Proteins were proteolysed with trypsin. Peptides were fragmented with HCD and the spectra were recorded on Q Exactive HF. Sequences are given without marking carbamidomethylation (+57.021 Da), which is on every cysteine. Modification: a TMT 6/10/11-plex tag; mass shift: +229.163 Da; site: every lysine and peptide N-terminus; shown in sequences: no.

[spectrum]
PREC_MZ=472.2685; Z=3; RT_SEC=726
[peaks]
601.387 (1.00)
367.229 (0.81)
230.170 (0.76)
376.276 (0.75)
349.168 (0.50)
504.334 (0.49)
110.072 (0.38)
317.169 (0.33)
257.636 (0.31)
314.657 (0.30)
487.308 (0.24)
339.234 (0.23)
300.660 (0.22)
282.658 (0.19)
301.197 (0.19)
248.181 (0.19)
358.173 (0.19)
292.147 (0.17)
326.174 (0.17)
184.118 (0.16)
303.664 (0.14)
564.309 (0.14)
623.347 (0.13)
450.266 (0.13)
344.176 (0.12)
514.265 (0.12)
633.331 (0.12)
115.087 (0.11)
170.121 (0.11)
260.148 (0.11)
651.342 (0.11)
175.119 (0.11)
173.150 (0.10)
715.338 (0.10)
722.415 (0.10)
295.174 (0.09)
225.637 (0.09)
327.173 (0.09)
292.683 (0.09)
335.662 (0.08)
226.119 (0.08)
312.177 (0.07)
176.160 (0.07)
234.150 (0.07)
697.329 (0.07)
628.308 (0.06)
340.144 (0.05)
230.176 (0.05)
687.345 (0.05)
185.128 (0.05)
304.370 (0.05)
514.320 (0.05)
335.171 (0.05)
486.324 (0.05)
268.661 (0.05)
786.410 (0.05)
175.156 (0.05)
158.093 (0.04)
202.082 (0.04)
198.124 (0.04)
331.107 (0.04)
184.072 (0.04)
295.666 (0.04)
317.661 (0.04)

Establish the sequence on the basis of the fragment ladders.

For the precursor at m/z 472.2685 in charge state 3+, the neutral mass is 1413.784 Da.

y series, read from the C-terminus, starting from water plus a proton (19.018):
y1 376.276: +357.258 = K(+229.16)
y2 504.334: +128.058 = Q
y3 601.387: +97.053 = P
Last y ion to whole peptide (MH+): 813.40 = an unresolved gap

Beginning at a proton (1.007), read the b ions from the N-terminus:
b1 367.229: +366.222 = H with the terminal +229.16
b2 514.265: +147.036 = M(+15.99)
b3 628.308: +114.043 = N
b4 715.338: +87.030 = S

Between the cleavages of b 715.338 and y 601.387, by the precursor mass: 99.07 = V

Answer: the peptide is HM(ox)NSVPQK, with calculated mass 1413.780 Da.

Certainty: 0.99
Peak labels:
376.276: y1
504.334: y2
601.387: y3
301.197: y3^2+
367.229: b1
184.118: b1^2+
514.265: b2
257.636: b2^2+
628.308: b3
314.657: b3^2+
715.338: b4
358.173: b4^2+
486.324: y2-18
487.308: y2-17
292.683: y3-17^2+
450.266: b2-64
564.309: b3-64
651.342: b4-64
697.329: b4-18
349.168: b4-18^2+
339.234: a1
687.345: a4
184.072: internal NS-18
198.124: internal PQ-28
202.082: internal NS
226.119: internal PQ
110.072: immonium H
230.170: cleaved tag